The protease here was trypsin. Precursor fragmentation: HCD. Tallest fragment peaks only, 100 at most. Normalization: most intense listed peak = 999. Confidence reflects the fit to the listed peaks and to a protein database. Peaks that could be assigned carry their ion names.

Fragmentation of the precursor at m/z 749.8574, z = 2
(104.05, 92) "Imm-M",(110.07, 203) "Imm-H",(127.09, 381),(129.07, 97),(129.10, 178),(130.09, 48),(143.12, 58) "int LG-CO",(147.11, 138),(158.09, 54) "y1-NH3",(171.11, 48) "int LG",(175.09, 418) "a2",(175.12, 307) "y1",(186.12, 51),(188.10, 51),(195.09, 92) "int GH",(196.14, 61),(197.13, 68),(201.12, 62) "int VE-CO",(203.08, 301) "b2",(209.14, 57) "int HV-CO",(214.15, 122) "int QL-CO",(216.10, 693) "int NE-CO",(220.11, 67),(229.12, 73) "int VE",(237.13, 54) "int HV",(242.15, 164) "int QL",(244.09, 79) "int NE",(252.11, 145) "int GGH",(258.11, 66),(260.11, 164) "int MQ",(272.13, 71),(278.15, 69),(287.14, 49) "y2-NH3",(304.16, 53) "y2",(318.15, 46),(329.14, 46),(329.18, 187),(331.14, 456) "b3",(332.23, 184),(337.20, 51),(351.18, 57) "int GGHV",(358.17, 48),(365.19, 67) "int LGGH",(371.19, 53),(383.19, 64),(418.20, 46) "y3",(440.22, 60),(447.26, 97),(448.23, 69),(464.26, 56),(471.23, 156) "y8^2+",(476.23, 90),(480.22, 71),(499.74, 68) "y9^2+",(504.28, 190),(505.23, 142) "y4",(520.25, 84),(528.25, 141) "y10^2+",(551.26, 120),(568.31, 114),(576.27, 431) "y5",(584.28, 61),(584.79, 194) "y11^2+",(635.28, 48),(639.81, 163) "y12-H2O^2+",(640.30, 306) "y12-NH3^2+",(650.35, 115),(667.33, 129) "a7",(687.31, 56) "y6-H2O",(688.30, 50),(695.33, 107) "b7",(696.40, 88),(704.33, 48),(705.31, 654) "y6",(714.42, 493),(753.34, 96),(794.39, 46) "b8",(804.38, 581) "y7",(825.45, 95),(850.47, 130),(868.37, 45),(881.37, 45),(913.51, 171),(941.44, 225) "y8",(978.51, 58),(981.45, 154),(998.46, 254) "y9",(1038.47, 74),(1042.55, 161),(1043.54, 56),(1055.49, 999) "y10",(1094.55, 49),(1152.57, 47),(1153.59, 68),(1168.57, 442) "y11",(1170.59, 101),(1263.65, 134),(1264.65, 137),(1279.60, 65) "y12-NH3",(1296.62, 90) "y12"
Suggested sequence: AMQLGGHVEASNER
Confidence: near certain
Mods: none | Elemental formula: C60H99N21O22S | Mass error: +0.5 ppm | Explained intensity: 62% | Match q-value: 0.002 | Precursor neutral mass: 1497.700 Da | Peptide ends: one end was not made by the enzyme